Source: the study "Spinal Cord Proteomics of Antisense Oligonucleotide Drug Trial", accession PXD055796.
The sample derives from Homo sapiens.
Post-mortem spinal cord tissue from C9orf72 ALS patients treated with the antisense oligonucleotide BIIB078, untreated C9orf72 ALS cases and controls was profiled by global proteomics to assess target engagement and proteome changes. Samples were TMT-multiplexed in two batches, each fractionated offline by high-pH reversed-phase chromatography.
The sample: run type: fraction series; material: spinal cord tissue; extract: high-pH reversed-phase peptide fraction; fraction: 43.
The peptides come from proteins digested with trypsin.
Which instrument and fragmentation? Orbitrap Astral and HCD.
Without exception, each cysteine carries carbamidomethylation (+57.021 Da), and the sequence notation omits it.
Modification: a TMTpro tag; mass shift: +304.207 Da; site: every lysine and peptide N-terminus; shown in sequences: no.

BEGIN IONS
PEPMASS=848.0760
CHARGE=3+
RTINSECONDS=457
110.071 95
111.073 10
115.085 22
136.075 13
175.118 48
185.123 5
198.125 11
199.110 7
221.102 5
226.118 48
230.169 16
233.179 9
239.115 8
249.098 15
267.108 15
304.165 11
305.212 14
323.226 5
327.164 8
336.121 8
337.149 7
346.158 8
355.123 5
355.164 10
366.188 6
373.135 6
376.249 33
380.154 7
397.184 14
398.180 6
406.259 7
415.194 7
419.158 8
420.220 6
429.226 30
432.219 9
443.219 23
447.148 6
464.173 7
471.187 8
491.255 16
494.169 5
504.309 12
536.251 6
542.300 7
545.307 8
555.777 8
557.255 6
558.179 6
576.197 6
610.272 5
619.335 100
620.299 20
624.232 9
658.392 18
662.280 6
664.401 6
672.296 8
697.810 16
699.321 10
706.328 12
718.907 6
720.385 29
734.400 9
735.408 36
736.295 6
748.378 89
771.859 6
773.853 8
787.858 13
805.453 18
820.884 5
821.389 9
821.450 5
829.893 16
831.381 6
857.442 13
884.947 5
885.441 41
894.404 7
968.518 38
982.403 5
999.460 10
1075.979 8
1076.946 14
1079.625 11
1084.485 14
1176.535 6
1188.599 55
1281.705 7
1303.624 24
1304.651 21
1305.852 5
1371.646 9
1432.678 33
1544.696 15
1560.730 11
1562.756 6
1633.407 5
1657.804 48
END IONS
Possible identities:
1. AQDEHPQEDGYYFLLQER, probability 0.99
Modifications: only the fixed ones | Precursor mass error: -1.4 ppm | Share of listed intensity explained: 66% | Backbone bonds with an ion: 17 of 17 | Protein: Unconventional myosin-IXb (MYO9B, Q13459) | Position in protein: 95-112 | Observed mass: 2541.206 Da | Residues whose order the peaks leave open: none
Fragment assignments: 619.335 b3; 110.071 imm H; 748.378 b4; 1188.599 y9; 1657.804 y13; 226.118 PQ internal; 175.118 y1; 885.441 b5; 968.518 y7; 1432.678 y11; 376.249 b1; 720.385 a4; 1303.624 y10; 443.219 b5++; 620.299 b8++; 805.453 y6; 658.392 y5; 697.810 b10-NH3++; 267.108 EH internal; 249.098 EH-H2O internal; 305.212 cleaved tag; 857.442 a5; 136.075 imm Y; 787.858 b11++; 504.309 b2; 706.328 b10++; 198.125 PQ-CO internal; 1560.730 y12; 304.165 y2; 999.460 b14++; 111.073 imm H iso1; 821.389 y13-NH3++ iso1; 432.219 y3; 545.307 y4; 336.121 DGY internal; 239.115 EH-CO internal; 555.777 b7++; 415.194 y3-NH3; 373.135 QDE internal; 771.859 y12-H2O++; 355.123 QDE-H2O internal; 820.884 y13-NH3++